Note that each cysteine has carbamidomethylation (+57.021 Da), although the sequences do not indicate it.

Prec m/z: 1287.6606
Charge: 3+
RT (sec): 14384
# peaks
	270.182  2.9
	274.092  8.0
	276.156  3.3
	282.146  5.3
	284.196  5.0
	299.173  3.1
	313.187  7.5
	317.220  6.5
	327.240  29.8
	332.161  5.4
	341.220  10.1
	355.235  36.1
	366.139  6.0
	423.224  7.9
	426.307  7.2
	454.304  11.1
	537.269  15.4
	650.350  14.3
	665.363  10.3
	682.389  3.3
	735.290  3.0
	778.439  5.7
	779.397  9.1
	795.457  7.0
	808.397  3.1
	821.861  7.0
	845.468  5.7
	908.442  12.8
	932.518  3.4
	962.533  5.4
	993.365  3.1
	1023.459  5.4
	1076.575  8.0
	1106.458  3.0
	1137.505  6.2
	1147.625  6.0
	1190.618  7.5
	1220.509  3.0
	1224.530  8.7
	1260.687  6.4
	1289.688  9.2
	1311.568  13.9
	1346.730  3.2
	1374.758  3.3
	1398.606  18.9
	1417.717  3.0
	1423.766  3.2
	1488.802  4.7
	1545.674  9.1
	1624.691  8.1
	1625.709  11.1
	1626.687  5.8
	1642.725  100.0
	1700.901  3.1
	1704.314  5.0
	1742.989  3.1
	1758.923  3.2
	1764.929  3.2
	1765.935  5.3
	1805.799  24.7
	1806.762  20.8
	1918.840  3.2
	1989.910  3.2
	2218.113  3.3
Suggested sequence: LAAVVNNLNTGQVLHVVQALYPFSSSNDEELNFEK with an M+1 precursor
Estimated probability: 0.90
Close rivals: none
Chemical formula: C172H267N45O56 | Explained intensity: 71% | Bonds covered: 19 of 34 | Protein match: SH2/SH3 adapter protein NCK1 (NCK1, P16333) | Position in protein: 179-213 | Organism: Homo sapiens | Observed mass: 3859.960 Da (M+1 peak) | Residues the ladder does not order: L1-V4, L8-V17, A19-L20, E34-K35
Peak identities: 276.156 is y2+ | 423.224 is y3+ | 537.269 is y4+ | 650.350 is y5+ | 779.397 is y6+ | 908.442 is y7+ | 1023.459 is y8+ | 1137.505 is y9+ | 1224.530 is y10+ | 1311.568 is y11+ | 1398.606 is y12+ | 1545.674 is y13+ | 1642.725 is y14+ | 821.861 is y14++ | 1805.799 is y15+ | 1989.910 is y17+ | 355.235 is b4+ | 454.304 is b5+ | 682.389 is b7+ | 1742.989 is b17+ | 1624.691 is y14-H2O+ | 1625.709 is y14-NH3+ | 665.363 is b7-NH3+ | 778.439 is b8-NH3+ | 962.533 is b19-H2O++ | 327.240 is a4+ | 426.307 is a5+ | 270.182 is int(AVV) | 299.173 is int(VQA) | 313.187 is int(VVN) | 332.161 is int(PFS) | 341.220 is int(QVL)

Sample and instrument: Organism: Homo sapiens. Recorded for this sample: material: cell line; strain: COV318. Cleaved with trypsin. For these spectra the fragmentation method was HCD.